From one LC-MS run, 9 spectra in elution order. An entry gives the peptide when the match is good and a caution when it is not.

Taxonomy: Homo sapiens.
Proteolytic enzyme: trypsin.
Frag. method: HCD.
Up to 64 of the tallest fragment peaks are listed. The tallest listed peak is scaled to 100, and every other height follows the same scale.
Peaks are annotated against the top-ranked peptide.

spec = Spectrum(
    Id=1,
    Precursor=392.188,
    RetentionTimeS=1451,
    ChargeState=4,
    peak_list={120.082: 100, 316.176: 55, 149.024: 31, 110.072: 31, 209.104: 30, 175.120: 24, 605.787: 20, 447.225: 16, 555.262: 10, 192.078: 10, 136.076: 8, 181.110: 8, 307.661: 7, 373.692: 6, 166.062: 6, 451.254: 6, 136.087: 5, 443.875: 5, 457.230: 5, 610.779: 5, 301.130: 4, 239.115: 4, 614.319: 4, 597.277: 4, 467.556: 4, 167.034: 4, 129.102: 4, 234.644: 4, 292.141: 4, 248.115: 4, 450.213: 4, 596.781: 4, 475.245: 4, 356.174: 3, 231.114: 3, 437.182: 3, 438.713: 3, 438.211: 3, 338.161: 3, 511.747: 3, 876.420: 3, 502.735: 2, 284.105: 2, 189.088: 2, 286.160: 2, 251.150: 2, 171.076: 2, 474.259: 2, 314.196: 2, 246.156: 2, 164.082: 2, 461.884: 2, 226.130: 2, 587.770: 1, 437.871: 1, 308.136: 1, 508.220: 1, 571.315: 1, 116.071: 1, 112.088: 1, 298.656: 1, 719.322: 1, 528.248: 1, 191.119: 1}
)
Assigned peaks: Imm-F (120.082), y4++ (316.176), Imm-H (110.072), int. AH (209.104), y1 (175.120), y9++ (605.787), y6++ (447.225), y8++ (555.262), Imm-Y (136.076), int. AH-CO (181.110), y4-NH3++ (307.661), y5++ (373.692), y3-NH3 (451.254), int. YHR (457.230), int. YH (301.130), int. HT (239.115), y4-NH3 (614.319), y9-NH3++ (597.277), y3++ (234.644), y9-H2O++ (596.781), b3 (356.174), y6-NH3++ (438.713), b3-H2O (338.161), y7++ (511.747), y6-NH3 (876.420), int. TS (189.088), int. TS-H2O (171.076), y2-NH3 (314.196), y3-NH3++ (226.130), Imm-R-NH3 (112.088), a2 (191.119)
Peptide call: FAHTSEFN[Deamidated]YHRR [0.99]
Chemical formula: C70H96N22O20; Monoisotopic mass: 1564.7171 Da; Backbone bonds with an ion: 8 of 11; Protein: Zinc finger and BTB domain-containing protein 39 (ZBTB39, O15060); Residues whose order the peaks leave open: F1-H3, H10-R11

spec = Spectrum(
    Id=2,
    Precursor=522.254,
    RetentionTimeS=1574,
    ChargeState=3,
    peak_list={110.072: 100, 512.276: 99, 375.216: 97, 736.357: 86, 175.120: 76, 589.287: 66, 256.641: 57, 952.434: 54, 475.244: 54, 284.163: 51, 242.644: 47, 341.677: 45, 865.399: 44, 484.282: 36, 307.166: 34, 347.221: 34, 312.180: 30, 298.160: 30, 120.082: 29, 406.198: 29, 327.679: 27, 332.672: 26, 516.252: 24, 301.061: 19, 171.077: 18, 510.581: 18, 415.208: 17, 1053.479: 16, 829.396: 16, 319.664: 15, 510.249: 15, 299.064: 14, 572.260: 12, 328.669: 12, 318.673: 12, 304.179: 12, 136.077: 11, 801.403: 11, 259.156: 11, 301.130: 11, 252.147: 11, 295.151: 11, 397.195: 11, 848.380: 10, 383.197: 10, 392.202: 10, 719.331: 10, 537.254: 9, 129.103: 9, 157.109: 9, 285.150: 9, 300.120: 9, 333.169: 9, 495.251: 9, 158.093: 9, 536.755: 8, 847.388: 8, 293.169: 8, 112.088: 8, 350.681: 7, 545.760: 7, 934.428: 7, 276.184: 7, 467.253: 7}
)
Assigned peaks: Imm-H (110.072), b4 (512.276), b3 (375.216), y5 (736.357), y1 (175.120), y4 (589.287), b4++ (256.641), y7 (952.434), y3 (475.244), b6-H2O++ (341.677), y6 (865.399), a4 (484.282), b5++ (307.166), a3 (347.221), y2 (312.180), b5-H2O++ (298.160), Imm-F (120.082), b7-H2O++ (406.198), prec-H2O+++ (516.252), b7++ (415.208), y8 (1053.479), b7 (829.396), y4-NH3 (572.260), b2 (304.179), Imm-Y (136.077), a7 (801.403), int. YH (301.130), y4++ (295.151), y6-NH3 (848.380), y5-NH3 (719.331), b9-H2O++ isotope (537.254), y1-H2O (157.109), b4-NH3 (495.251), y1-NH3 (158.093), b9-H2O++ (536.755), y6-H2O (847.388), Imm-R-NH3 (112.088), b6++ (350.681), b9++ (545.760), y7-H2O (934.428), a2 (276.184)
Peptide call: RFAHTSEFNYHR [0.99]
Chemical formula: C70H97N23O19; Monoisotopic mass: 1563.7331 Da; Backbone bonds with an ion: 10 of 11; Protein: Zinc finger and BTB domain-containing protein 39 (ZBTB39, O15060); Residues whose order the peaks leave open: R1-F2

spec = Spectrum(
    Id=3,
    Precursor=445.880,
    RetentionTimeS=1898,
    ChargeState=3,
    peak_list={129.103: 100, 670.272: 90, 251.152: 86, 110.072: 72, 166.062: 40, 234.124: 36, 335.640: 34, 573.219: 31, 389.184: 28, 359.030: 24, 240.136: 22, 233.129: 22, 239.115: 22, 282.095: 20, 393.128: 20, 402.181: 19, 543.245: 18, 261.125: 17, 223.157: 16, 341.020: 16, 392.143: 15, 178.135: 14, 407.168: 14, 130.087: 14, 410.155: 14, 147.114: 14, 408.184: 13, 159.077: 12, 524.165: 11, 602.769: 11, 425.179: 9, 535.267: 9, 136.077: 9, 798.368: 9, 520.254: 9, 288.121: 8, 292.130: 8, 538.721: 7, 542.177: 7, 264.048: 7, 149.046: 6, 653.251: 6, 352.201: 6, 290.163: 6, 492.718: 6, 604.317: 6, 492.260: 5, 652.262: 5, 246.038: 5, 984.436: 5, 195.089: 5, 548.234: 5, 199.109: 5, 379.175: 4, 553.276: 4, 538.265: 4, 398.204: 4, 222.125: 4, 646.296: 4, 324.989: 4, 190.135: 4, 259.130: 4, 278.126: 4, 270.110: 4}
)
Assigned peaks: y1-H2O (129.103), b2 (251.152), Imm-H (110.072), y9++ (543.245), a2 (223.157), y1-NH3 (130.087), y1 (147.114), y10-H2O++ (602.769), int. HTGE (425.179), Imm-Y (136.077), y6 (798.368), b5-H2O (520.254), int. TGE (288.121), y5-NH3 (653.251), b3 (352.201), y8++ (492.718), y8 (984.436), b5 (538.265), int. TGE-H2O (270.110)
Peptide call: IHTGEKAYQ[Deamidated]C[Carbamidomethyl]K [0.80]

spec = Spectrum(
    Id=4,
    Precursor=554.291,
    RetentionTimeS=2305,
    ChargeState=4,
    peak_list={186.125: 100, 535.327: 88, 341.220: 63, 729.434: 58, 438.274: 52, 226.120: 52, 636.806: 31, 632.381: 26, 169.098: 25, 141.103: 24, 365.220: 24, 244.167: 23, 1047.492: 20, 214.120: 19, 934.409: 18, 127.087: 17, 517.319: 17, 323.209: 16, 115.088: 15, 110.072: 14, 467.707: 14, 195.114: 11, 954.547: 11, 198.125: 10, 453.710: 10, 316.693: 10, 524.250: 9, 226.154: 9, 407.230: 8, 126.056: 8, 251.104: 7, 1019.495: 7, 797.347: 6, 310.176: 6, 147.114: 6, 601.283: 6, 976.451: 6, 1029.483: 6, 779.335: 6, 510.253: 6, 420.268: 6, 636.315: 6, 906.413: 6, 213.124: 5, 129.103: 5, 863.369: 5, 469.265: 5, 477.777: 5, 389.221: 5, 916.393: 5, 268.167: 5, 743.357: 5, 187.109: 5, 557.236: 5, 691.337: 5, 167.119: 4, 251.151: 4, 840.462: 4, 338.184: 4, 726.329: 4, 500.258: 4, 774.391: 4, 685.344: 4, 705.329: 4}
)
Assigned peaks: a2 (186.125), y5 (535.327), y3 (341.220), y7 (729.434), y4 (438.274), int. PQ (226.120), y6 (632.381), y7++ (365.220), y2 (244.167), b2 (214.120), y3-H2O (323.209), Imm-H (110.072), int. PP (195.114), y9 (954.547), int. PQ-CO (198.125), y6++ (316.693), y1 (147.114), y1-H2O (129.103), y9-NH3++ (469.265), y9++ (477.777), int. PPPP (389.221), y5++ (268.167), b14++ (743.357), int. PP-CO (167.119), int. LH (251.151), y8-NH3 (840.462), int. HSL (338.184)
Peptide call: NVASDAN[Deamidated]HSLHLPQPPPPPPK [0.85]
Chemical formula: C99H152N28O30; Monoisotopic mass: 2213.1229 Da; Backbone bonds with an ion: 9 of 20; Protein: Zinc finger and BTB domain-containing protein 39 (ZBTB39, O15060); Residues whose order the peaks leave open: N1-V2, A3-L12, P13-Q14

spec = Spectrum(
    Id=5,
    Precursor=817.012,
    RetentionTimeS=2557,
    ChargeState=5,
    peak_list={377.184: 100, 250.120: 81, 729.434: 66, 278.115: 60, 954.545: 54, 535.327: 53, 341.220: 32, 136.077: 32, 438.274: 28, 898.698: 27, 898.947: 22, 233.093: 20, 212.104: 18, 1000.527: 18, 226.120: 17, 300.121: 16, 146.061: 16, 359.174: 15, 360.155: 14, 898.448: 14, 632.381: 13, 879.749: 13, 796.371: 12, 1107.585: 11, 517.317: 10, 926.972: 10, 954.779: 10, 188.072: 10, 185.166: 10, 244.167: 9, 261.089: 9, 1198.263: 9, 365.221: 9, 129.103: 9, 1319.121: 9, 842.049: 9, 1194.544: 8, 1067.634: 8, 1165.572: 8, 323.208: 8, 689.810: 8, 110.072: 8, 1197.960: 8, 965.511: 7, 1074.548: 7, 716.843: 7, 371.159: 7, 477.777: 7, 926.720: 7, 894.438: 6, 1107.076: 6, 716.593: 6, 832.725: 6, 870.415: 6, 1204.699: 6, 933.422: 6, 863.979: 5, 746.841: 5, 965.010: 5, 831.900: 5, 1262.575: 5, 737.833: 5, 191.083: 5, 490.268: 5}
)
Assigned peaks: b3 (377.184), a2 (250.120), y7 (729.434), b2 (278.115), y9 (954.545), y5 (535.327), y3 (341.220), Imm-Y (136.077), y4 (438.274), y19++ (1000.527), int. PQ (226.120), int. PSD (300.121), b3-H2O (359.174), b3-NH3 (360.155), y6 (632.381), y21++ isotope (1107.585), y2 (244.167), b2-NH3 (261.089), y7++ (365.221), y1-H2O (129.103), y10 (1067.634), y3-H2O (323.208), Imm-H (110.072), y18++ isotope (965.511), int. PSDA (371.159), y9++ (477.777), y21++ (1107.076), y11 (1204.699), y16++ (863.979), y18++ (965.010), b4 (490.268)
Peptide call: NYVLPSDAGGSYKEEEKNVASDANHSLHLPQPPPPPPK via the M+1 peak [0.90]
Chemical formula: C181H275N49O59; Monoisotopic mass: 4079.0025 Da; Backbone bonds with an ion: 16 of 37; Protein: Zinc finger and BTB domain-containing protein 39 (ZBTB39, O15060); Residues whose order the peaks leave open: N1-Y2, P5-K17, N18-V19, S21-D22, A23-L27, P30-Q31, P37-K38

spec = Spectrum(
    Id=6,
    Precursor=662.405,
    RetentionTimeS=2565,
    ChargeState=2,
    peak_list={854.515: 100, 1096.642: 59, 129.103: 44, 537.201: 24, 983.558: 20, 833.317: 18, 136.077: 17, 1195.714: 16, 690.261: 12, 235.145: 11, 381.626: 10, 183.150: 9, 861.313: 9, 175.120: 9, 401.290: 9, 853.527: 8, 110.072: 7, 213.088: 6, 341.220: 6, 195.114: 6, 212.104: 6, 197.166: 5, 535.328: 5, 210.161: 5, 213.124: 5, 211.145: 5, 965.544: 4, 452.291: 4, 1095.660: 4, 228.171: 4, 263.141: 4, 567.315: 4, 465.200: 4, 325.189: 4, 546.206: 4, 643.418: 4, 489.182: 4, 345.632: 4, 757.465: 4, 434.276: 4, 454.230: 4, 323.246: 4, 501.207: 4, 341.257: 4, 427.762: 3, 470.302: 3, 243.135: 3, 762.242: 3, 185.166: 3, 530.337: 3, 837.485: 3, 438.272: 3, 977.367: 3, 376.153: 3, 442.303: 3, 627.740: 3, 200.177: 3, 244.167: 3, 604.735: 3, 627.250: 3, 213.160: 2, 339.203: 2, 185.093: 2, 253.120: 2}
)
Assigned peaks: y7 (854.515), y9 (1096.642), y8 (983.558), y10 (1195.714), y1 (175.120), y3 (401.290), int. PN (212.104), b2-H2O (210.161), b2-NH3 (211.145), y8-H2O (965.544), b4-H2O (452.291), b2 (228.171), int. PNIQ[Deamidated]L (567.315), int. PNI (325.189), y5 (643.418), y6 (757.465), int. LEPN (454.230), b3-H2O (323.246), b3 (341.257), y7++ (427.762), b4 (470.302), int. LE (243.135), int. VL-CO (185.166), y4 (530.337), y7-NH3 (837.485), a4 (442.303), a2 (200.177), int. VL (213.160)
Peptide call: KVLEPNIQ[Deamidated]LIR [0.99]
Chemical formula: C60H106N16O17; Monoisotopic mass: 1322.7922 Da; Backbone bonds with an ion: 9 of 10; Protein: Zinc finger and BTB domain-containing protein 39 (ZBTB39, O15060); Residues whose order the peaks leave open: none

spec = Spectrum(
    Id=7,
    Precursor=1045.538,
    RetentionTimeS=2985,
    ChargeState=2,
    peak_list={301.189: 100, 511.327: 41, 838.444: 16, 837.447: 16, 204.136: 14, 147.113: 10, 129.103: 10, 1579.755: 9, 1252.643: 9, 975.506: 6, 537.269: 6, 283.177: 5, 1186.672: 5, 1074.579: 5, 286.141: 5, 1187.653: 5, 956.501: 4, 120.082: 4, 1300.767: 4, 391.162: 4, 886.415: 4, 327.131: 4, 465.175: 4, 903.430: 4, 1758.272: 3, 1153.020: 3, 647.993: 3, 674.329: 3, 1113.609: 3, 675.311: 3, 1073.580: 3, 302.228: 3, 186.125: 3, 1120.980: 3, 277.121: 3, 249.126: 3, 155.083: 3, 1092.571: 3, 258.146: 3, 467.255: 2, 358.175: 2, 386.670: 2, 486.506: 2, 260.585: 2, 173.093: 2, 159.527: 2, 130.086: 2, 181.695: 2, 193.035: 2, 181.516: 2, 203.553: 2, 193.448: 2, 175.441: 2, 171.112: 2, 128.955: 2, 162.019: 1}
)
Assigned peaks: y3 (301.189), y5 (511.327), y8 (838.444), y2 (204.136), y1 (147.113), y1-H2O (129.103), b14 (1579.755), b11 (1252.643), y9 (975.506), y3-H2O (283.177), y10 (1074.579), b3 (286.141), y11 (1187.653), Imm-F (120.082), int. FEN (391.162), b8-NH3 (886.415), int. HPN[Deamidated]D (465.175), b8 (903.430), y2-H2O (186.125), int. FE (277.121), int. FE-CO (249.126), int. PG (155.083), a3 (258.146), y1-NH3 (130.086), int. GI (171.112)
Peptide call: DGIFENNIIVHPN[Deamidated]DPLPGK [0.99]
Chemical formula: C94H144N24O30; Monoisotopic mass: 2089.0480 Da; Backbone bonds with an ion: 9 of 18; Protein: Zinc finger and BTB domain-containing protein 39 (ZBTB39, O15060); Residues whose order the peaks leave open: D1-I3, F4-I8, P12-D14, P15-L16

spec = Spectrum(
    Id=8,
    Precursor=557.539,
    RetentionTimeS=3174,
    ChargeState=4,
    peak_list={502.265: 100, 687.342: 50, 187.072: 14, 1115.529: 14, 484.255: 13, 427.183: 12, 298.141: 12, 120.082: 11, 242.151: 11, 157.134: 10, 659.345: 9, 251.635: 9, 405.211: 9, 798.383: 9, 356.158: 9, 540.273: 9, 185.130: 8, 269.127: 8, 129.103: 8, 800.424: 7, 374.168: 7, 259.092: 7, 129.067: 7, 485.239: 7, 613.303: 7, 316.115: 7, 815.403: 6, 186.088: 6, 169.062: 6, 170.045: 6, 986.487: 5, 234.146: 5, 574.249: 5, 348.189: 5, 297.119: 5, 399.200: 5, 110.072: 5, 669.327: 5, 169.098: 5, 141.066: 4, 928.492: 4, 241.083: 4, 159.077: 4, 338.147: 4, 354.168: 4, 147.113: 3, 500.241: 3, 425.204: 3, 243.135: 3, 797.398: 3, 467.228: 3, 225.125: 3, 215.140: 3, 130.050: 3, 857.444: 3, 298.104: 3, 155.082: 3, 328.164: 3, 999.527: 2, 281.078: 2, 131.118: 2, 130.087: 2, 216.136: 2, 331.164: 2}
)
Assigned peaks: y5 (502.265), b6 (687.342), int. GE (187.072), b10 (1115.529), y5-H2O (484.255), int. PAEE (427.183), int. PAE (298.141), Imm-F (120.082), int. LQ (242.151), int. LA-CO (157.134), a6 (659.345), y5++ (251.635), y4 (405.211), y8-NH3 (798.383), int. PGNS (356.158), b5 (540.273), int. LA (185.130), int. PGN (269.127), y1-H2O (129.103), b7 (800.424), int. EE (259.092), y5-NH3 (485.239), y6-NH3 (613.303), int. GEE (316.115), y8 (815.403), int. QG (186.088), int. GE-H2O (169.062), b9 (986.487), y2 (234.146), int. PAEEF (574.249), y3 (348.189), y8-H2O++ (399.200), b6-H2O (669.327), int. PA (169.098), y9 (928.492), int. EE-H2O (241.083), int. GE-CO (159.077), y1 (147.113), int. EL (243.135), y8-H2O (797.398), int. EL-H2O (225.125), int. EL-CO (215.140), b8 (857.444), int. GEE-H2O (298.104), int. PG (155.082), y10 (999.527), y1-NH3 (130.087), y2-H2O (216.136), y3-NH3 (331.164)
Peptide call: LPAEEFLGEELALQGQPGNSK [0.99]
Chemical formula: C98H155N25O34; Monoisotopic mass: 2226.1168 Da; Backbone bonds with an ion: 14 of 20; Protein: Zinc finger and BTB domain-containing protein 39 (ZBTB39, O15060); Residues whose order the peaks leave open: L1-E5, Q14-Q16

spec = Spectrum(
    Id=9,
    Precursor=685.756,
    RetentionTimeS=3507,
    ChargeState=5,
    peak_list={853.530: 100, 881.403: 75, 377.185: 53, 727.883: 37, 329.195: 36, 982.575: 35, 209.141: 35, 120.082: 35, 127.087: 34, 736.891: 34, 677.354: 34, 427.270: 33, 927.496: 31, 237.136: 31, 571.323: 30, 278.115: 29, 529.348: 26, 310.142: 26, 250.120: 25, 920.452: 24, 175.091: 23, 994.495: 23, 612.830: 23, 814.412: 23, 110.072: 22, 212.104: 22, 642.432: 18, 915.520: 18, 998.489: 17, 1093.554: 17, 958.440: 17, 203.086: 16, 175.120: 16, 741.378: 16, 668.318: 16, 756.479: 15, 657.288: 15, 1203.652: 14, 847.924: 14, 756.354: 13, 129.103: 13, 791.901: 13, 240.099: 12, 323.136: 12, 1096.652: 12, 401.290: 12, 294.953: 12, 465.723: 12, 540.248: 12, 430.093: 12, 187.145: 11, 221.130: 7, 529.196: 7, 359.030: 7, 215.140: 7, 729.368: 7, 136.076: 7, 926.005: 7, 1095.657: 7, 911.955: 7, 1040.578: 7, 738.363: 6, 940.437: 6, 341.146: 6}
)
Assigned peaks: int. QTF (377.185), b14-H2O++ (727.883), a2 (209.141), Imm-F (120.082), b14++ (736.891), y6 (677.354), y8 (927.496), b2 (237.136), int. PPD (310.142), y15++ (920.452), b12++ (612.830), y7 (814.412), Imm-H (110.072), b9 (915.520), b29+++ (1093.554), y12++ (741.378), y10 (1203.652), y1-H2O (129.103), y13++ (791.901), Imm-Y (136.076), y15-NH3++ (911.955), y9 (1040.578)
Peptide call: HVGVHKGSLPPDFTIEQTFMYIIHSKEADK [0.90]
Chemical formula: C156H238N40O45S; Monoisotopic mass: 3423.7285 Da; Backbone bonds with an ion: 13 of 29; Protein: Zinc finger and BTB domain-containing protein 39 (ZBTB39, O15060); Residues whose order the peaks leave open: H1-V2, G3-L9, P10-D12, F13-T14, E16-Q17, F19-M20, S25-D29